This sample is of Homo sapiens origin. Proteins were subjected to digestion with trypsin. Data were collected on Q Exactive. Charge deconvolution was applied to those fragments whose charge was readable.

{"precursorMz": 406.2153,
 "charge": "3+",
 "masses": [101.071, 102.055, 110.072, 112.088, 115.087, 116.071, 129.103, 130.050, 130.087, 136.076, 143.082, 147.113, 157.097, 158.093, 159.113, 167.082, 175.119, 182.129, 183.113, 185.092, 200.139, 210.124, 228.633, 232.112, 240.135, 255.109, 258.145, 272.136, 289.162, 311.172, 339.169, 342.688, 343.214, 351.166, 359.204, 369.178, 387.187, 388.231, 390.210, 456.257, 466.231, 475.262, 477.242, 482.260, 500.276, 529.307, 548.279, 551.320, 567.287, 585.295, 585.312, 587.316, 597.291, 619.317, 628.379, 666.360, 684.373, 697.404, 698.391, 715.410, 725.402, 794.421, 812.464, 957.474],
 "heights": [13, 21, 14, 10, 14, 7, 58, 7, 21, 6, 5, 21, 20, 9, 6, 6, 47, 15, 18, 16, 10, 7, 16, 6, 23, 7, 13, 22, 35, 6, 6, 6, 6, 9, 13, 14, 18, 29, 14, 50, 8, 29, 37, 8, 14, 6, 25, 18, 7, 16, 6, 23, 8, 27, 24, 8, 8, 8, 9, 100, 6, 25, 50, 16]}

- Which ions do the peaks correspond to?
  m/z 175.119: y1
m/z 289.162: y2
m/z 388.231: y3
m/z 475.262: y4
m/z 258.145: b2
m/z 387.187: b3
m/z 500.276: b4
m/z 158.093: y1-NH3
m/z 272.136: y2-NH3
m/z 585.312: y5-H2O
m/z 240.135: b2-H2O
m/z 369.178: b3-H2O
m/z 185.092: b3-H2O++
m/z 482.260: b4-H2O
m/z 597.291: b5-NH3
m/z 101.071: imm(Q)
m/z 102.055: imm(E)
m/z 112.088: imm(R-NH3)

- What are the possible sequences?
  KEELNQSVNR [99%]

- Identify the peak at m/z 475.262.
  mz=475.262; ion=y4; description=the last 4 residues (SVNR), charge 1+

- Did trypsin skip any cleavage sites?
  1 found, after K1.